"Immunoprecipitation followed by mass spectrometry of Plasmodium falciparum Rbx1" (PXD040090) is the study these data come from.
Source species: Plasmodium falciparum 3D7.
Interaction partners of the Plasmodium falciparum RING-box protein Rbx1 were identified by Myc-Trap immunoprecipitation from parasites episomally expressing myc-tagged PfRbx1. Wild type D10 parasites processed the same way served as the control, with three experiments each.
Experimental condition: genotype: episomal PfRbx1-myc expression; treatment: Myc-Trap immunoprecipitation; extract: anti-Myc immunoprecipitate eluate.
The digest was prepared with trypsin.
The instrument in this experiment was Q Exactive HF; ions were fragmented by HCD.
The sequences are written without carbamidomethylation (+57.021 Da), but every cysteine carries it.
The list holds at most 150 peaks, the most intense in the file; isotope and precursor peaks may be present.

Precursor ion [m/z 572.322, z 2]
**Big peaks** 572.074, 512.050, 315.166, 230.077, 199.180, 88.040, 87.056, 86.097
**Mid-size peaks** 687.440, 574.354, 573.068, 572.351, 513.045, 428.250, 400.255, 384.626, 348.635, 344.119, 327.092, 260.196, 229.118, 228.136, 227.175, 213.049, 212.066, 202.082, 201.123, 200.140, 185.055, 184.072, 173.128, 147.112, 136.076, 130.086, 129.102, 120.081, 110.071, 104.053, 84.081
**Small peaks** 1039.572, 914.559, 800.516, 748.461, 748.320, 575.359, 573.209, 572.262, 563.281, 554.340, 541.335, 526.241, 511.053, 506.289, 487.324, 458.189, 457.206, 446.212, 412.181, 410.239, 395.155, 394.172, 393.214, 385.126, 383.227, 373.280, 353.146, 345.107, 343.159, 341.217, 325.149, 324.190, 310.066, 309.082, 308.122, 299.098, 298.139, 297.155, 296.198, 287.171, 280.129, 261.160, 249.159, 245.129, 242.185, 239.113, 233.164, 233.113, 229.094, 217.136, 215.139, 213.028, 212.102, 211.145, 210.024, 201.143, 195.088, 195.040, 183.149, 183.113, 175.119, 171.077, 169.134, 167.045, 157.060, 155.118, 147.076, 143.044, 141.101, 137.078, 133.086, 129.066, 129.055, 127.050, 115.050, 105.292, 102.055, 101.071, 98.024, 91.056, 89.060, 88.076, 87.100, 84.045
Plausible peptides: {"NDNILSNILK": 0.99}
Modified residues: none
Elemental formula: C49H86N14O17
Backbone bonds with an ion: 8 of 9
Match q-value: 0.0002
Organism: Plasmodium falciparum
Order not fixed by the main ion series: N1-D2
Peak identities:
  84.081 immonium K-NH3
  86.097 immonium L/I
  87.056 a(1)
  87.100 immonium L/I isotope
  88.040 immonium D
  129.102 y(1)-H2O
  130.086 y(1)-NH3
  147.112 y(1)
  173.128 LS-CO internal
  183.113 LS-H2O internal
  199.180 IL-CO internal
  200.140 NI-CO internal
  201.123 LS internal
  201.143 NI-CO internal isotope
  202.082 a(2)
  212.066 b(2)-H2O
  213.049 b(2)-NH3
  227.175 IL internal
  228.136 NI internal
  230.077 b(2)
  242.185 y(2)-H2O
  260.196 y(2)
  297.155 LSN-H2O internal
  315.166 LSN internal
  327.092 b(3)-NH3
  341.217 NIL internal
  343.159 DNI internal
  344.119 b(3)
  373.280 y(3)
  428.250 NILS internal
  457.206 b(4)
  487.324 y(4)
  506.289 y(9)-H2O++
  574.354 y(5)
  575.359 y(5) isotope
  687.440 y(6)
  800.516 y(7)
  914.559 y(8)